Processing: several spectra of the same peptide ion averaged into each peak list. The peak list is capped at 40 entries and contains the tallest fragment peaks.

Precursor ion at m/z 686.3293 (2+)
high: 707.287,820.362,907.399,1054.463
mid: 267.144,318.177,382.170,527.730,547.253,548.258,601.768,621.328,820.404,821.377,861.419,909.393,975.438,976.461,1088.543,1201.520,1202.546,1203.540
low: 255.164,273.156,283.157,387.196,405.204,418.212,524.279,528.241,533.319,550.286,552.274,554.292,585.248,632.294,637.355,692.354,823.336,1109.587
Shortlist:
#1 GIFFSLC[Carbamidomethyl]EWGR (very strong, 99%)
Mods: carbamidomethylation on C7; Share of listed intensity explained: 60%
Annotation: 907.399: y7, 1054.463: y8, 707.287: y5, 820.362: y6, 1201.520: y9, 318.177: b3, 382.170: int. FFS, 527.730: y8^2, 547.253: y4, 821.377: y6 M+1, 552.274: b5, 418.212: y3, 528.241: y8^2 M+1, 524.279: a5

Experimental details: The sample material stems from Zea mays. Peptides were fragmented with CID.